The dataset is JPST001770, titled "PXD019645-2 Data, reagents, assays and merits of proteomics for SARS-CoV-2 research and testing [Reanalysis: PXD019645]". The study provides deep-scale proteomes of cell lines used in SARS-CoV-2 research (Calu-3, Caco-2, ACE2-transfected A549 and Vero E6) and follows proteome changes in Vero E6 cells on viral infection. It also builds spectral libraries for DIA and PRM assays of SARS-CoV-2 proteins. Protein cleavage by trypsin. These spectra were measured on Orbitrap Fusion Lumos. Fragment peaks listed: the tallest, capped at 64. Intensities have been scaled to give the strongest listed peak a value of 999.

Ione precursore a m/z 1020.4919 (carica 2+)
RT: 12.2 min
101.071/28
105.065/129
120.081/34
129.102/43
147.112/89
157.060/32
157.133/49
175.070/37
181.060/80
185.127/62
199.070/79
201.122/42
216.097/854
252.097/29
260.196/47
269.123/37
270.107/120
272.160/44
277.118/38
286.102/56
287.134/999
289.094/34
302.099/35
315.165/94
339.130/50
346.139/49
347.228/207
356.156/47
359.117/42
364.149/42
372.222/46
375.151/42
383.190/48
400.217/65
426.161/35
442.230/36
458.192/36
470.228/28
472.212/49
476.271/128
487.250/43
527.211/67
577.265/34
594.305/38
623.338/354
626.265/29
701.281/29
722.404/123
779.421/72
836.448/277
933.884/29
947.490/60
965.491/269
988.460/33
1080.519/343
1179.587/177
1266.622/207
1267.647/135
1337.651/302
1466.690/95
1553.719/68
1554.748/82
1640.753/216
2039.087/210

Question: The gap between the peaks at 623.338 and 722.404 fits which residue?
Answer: Observed difference: 99.066. Matching residue: valine (V). Residue mass: 99.068.

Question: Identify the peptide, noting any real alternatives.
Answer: SQALSSEASVDEGGVFESLK - 99%

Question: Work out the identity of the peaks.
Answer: 147.112 y(1), 260.196 y(2), 347.228 y(3), 476.271 y(4), 623.338 y(5), 722.404 y(6), 779.421 y(7), 836.448 y(8), 965.491 y(9), 1080.519 y(10), 1179.587 y(11), 1266.622 y(12), 1337.651 y(13), 1466.690 y(14), 1553.719 y(15), 1640.753 y(16), 216.097 b(2), 287.134 b(3), 400.217 b(4), 487.250 b(5), 129.102 y(1)-18, 199.070 b(2)-17, 269.123 b(3)-18, 270.107 b(3)-17, 383.190 b(4)-17, 470.228 b(5)-17, 372.222 a(4), 157.060 internal SS-18, 157.133 internal AL-28, 175.070 internal SS, 185.127 internal AL, 201.122 internal LS, 272.160 internal ALS, 277.118 internal FE, 302.099 internal DEG, 346.139 internal FES-18, 359.117 internal DEGG, 364.149 internal FES, 375.151 internal SSEA, 101.071 Imm-Q, 120.081 Imm-F

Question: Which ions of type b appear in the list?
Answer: b2, b3, b4 and b5.